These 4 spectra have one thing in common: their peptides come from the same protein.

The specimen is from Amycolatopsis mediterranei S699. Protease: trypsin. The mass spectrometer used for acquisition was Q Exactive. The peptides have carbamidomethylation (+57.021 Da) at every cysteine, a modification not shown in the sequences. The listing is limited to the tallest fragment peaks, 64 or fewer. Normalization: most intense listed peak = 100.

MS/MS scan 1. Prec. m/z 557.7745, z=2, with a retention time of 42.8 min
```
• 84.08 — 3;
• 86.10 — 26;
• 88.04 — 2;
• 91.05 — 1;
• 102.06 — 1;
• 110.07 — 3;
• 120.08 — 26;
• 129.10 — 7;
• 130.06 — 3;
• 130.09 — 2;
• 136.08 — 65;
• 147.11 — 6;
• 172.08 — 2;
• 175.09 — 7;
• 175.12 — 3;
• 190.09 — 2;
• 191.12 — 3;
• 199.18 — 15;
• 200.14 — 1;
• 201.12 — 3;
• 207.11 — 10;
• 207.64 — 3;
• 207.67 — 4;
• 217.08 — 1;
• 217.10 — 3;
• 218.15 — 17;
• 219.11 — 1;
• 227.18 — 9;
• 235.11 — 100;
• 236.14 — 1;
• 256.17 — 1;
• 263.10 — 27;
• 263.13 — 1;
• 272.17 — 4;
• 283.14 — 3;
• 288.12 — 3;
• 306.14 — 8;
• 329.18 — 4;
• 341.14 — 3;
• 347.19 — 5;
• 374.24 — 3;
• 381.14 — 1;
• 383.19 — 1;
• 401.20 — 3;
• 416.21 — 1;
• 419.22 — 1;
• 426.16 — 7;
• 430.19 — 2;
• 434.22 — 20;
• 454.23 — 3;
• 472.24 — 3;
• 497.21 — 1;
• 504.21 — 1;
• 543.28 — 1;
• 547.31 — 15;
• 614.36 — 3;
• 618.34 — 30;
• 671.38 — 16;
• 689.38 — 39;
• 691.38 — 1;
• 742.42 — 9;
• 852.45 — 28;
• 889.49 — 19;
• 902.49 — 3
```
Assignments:
235.11 → a2
136.08 → imm(Y)
689.38 → y7
618.34 → y6
852.45 → y8
263.10 → b2
86.10 → imm(L/I)
120.08 → imm(F)
434.22 → y4
218.15 → y2
547.31 → y5
306.14 → YAA internal
426.16 → b3
129.10 → y1-18
147.11 → y1
347.19 → y3
329.18 → y3-18
288.12 → SEA internal
84.08 → imm(K-17)
201.12 → y2-17
401.20 → ALSE internal
130.09 → y1-17
88.04 → a1
416.21 → y4-18
256.17 → AAL internal
200.14 → y2-18
497.21 → b4
102.06 → imm(E)
Ranking:
1. DFYAALSEAK (confident)
Probable co-eluting peptide: LIFAGGTAIPR, charge 2, m/z 558.33; its peaks: y1 175.12, b2 227.18, b3 374.24, y6 614.36, y7 671.38, y8 742.42, y9 889.49

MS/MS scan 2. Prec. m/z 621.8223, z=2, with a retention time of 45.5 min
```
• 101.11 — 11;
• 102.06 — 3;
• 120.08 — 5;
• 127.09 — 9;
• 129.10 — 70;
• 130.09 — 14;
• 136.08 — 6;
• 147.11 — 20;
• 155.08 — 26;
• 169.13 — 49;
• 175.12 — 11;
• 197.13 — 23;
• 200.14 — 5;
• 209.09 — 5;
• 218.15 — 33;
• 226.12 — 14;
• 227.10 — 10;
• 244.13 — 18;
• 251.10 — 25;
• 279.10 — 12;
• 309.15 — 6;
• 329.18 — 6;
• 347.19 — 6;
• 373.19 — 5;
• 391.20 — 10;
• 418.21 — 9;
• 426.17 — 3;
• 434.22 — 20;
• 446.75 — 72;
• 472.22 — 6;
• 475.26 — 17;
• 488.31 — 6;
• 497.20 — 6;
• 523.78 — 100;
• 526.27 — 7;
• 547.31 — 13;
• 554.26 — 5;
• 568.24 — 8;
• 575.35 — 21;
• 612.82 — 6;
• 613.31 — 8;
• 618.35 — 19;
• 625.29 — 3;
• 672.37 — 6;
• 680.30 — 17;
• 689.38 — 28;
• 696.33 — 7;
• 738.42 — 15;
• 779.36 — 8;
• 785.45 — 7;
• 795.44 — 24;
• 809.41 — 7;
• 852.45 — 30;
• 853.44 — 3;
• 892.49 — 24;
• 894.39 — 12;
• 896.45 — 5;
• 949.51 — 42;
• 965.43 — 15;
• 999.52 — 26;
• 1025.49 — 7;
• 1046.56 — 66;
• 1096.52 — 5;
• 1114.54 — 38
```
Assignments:
129.10 → y1-18
1114.54 → y10
218.15 → y2
852.45 → y8
689.38 → y7
999.52 → y9
434.22 → y4
147.11 → y1
618.35 → y6
244.13 → b2
130.09 → y1-17
226.12 → b2-18
547.31 → y5
101.11 → a1
227.10 → b2-17
391.20 → b3
418.21 → y8-17^2
613.31 → p-17^2
696.33 → b6
1025.49 → b9
809.41 → b7
526.27 → a4
136.08 → imm(Y)
497.20 → DFYA internal
612.82 → p-18^2
329.18 → y3-18
347.19 → y3
554.26 → b4
896.45 → b8
120.08 → imm(F)
373.19 → b3-18
1096.52 → b10
200.14 → y2-18
426.17 → DFY internal
102.06 → imm(E)
625.29 → b5
Ranking:
1. KDFYAALSEAK (confident)
Probable co-eluting peptide: PVPGPGYSITVR, charge 2, m/z 621.85; its peaks: y1 175.12, b2 197.13, y4 488.31, y5 575.35, y6 738.42, y7 795.44, y8 892.49, y9 949.51, y10 1046.56

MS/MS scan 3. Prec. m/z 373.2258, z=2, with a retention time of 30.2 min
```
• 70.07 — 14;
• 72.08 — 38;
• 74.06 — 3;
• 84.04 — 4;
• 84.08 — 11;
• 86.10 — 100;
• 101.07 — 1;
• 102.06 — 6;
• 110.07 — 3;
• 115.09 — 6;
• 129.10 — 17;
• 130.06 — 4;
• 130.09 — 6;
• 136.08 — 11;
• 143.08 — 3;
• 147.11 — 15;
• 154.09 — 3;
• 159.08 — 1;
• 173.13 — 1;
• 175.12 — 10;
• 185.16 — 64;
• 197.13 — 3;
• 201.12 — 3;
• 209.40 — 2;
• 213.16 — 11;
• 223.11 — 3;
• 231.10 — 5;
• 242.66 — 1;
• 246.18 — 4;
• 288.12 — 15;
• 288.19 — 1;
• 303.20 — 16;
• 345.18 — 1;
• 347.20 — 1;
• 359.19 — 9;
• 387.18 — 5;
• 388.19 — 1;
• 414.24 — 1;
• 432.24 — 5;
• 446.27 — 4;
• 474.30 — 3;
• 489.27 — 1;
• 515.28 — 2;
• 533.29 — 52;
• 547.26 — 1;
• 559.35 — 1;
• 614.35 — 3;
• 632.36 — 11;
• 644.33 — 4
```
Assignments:
86.10 → imm(L/I)
185.16 → a2
533.29 → y5
72.08 → imm(V)
129.10 → y1-18
303.20 → y3
147.11 → y1
288.12 → TEG internal
84.08 → imm(K-17)
213.16 → b2
632.36 → y6
102.06 → imm(E)
130.09 → y1-17
432.24 → y4
231.10 → TE internal
84.04 → imm(E-18)
246.18 → y2
201.12 → VT internal
74.06 → imm(T)
614.35 → y6-18
515.28 → y5-18
414.24 → y4-18
173.13 → VT-28 internal
Ranking:
1. LVTEGVK (confident)

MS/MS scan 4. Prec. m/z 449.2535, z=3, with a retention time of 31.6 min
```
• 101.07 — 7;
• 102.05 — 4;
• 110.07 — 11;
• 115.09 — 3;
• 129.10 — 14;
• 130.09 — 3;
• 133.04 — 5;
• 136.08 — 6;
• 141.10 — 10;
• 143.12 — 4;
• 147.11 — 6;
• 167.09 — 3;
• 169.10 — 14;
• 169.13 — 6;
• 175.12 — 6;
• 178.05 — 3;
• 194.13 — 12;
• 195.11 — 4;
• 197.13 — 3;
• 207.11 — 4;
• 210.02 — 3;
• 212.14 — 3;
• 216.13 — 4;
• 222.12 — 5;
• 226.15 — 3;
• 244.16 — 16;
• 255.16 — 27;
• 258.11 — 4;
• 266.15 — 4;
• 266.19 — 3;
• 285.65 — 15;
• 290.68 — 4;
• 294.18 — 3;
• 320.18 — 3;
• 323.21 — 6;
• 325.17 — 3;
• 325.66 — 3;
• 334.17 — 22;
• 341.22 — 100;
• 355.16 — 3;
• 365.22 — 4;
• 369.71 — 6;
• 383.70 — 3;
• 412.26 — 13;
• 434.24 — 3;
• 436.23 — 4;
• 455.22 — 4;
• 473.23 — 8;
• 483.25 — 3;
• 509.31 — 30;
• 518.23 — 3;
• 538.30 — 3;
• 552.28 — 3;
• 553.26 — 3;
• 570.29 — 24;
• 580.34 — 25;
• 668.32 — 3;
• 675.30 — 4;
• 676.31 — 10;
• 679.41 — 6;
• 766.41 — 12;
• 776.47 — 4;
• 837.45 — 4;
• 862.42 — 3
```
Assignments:
341.22 → y3
509.31 → y5
255.16 → y5^2
580.34 → y6
570.29 → b5
334.17 → b6^2
244.16 → y2
285.65 → b5^2
129.10 → y1-18
169.10 → AP internal
412.26 → y4
766.41 → b7
141.10 → AP-28 internal
473.23 → b4
101.07 → imm(Q)
147.11 → y1
323.21 → y3-18
679.41 → y7
169.13 → PV-28 internal
365.22 → PPVA internal
837.45 → b8
776.47 → y8
195.11 → PP internal
290.68 → y6^2
266.15 → PAP internal
102.05 → imm(E)
455.22 → b4-18
216.13 → b2
258.11 → QE internal
325.17 → b6-18^2
197.13 → PV internal
383.70 → b7^2
226.15 → y2-18
325.66 → b6-17^2
553.26 → b5-17
294.18 → PPV internal
130.09 → y1-17
355.16 → QEP internal
552.28 → b5-18
Ranking:
1. SKQEPPVAPAPPK (confident)

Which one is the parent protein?
Uncharacterized protein (RAM_00170, A0A9R0U4E8).

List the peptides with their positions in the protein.
LVTEGVK (15-21), KDFYAALSEAK (93-103), DFYAALSEAK (94-103), SKQEPPVAPAPPK (134-146).

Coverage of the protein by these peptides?
Sequence coverage: 31/178 residues, 17%.